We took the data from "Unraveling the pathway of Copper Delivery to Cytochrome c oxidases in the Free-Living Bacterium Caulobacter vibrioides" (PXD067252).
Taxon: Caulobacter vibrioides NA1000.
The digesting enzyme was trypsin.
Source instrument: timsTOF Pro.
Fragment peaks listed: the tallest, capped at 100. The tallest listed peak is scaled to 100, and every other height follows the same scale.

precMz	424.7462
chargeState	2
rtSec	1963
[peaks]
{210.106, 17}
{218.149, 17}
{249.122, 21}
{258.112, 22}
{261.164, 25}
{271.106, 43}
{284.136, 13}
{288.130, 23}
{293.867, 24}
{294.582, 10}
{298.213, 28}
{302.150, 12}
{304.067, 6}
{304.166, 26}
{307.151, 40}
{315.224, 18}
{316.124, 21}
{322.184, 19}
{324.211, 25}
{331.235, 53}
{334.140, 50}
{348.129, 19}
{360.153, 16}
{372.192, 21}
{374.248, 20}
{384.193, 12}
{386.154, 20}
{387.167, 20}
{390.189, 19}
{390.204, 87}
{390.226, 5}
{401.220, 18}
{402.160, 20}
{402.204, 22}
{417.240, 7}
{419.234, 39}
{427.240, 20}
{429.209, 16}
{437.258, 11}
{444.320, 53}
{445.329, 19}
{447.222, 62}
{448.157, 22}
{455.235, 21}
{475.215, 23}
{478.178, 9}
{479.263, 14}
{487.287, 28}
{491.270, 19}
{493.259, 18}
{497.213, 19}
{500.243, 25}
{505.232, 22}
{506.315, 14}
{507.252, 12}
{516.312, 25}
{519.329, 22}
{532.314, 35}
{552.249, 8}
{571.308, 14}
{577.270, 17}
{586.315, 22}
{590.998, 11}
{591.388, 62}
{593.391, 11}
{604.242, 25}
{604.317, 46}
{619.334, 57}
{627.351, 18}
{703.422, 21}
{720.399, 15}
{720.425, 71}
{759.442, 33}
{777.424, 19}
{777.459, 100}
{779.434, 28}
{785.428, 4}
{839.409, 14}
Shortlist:
1. AGEFLLAK	99%
Mods: none
Molecular formula: C40H65N9O11
Calculated monoisotopic mass: 847.4804 Da
Precursor error: -3.0 ppm
Explained intensity: 36%
Organism: Caulobacter vibrioides
Precursor neutral mass: 847.478 Da
Stretches of unproven order: A7-K8
What each peak is: 218.149 is y2, 331.235 is y3, 444.320 is y4, 591.388 is y5, 720.425 is y6, 777.459 is y7, 258.112 is b3, 759.442 is y7-H2O, 387.167 is b4-H2O, 500.243 is b5-H2O, 298.213 is internal-LLA, 334.140 is internal-GEF, 372.192 is internal-EFL-H2O, 390.204 is internal-EFL, 447.222 is internal-GEFL